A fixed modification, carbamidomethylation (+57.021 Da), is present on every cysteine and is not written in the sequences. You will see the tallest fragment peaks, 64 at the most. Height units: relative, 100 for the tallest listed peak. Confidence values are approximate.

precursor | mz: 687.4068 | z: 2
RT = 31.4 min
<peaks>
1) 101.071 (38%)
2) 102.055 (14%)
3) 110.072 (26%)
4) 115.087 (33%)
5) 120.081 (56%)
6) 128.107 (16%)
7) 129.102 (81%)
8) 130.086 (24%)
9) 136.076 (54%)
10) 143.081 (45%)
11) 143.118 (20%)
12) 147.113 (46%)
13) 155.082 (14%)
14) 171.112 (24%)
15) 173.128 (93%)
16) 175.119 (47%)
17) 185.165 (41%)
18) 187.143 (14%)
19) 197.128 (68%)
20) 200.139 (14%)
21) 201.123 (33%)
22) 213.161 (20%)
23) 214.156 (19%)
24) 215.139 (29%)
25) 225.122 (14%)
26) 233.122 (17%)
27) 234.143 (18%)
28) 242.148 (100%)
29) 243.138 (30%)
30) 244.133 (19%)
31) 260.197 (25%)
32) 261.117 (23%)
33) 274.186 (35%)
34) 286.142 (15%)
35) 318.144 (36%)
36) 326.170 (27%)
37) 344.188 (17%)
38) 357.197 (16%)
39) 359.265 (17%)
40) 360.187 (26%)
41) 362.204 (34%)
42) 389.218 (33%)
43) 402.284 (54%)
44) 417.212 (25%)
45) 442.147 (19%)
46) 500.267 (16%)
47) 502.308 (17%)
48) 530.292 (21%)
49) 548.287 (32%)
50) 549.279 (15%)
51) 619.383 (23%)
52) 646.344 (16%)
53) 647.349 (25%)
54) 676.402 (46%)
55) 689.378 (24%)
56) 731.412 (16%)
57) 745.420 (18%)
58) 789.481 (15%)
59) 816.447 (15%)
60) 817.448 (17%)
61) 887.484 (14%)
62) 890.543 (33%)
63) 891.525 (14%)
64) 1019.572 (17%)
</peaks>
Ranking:
1. AAVLETLGPYVLK (confidence 0.99)
Modifications: none | Elemental formula: C65H108N14O18 | Share of listed intensity explained: 35% | Bond coverage: 10 of 12 | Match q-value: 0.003 | Protein: Retinol-binding protein 3 (Rbp3, P49194) | Protein's organism: Mus musculus
Interpreted peaks:
102.06: E immonium
115.09: a2
129.10: y1-H2O
130.09: y1-NH3
136.08: Y immonium
143.08: b2
147.11: y1
214.16: a3
242.15: b3
260.20: y2
318.14: int(GPY)
359.27: y3
417.21: int(GPYV)
619.38: y5
676.40: y6
789.48: y7
890.54: y8
1019.57: y9

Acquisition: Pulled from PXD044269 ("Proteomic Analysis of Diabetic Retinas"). Origin (species): Mus musculus. Sample details: strain: C57BL/6J; material: retina; extract: global proteome (no glycan enrichment). The proteins underwent trypsin digestion. Acquisition details: instrument LTQ Orbitrap Velos, fragmentation HCD.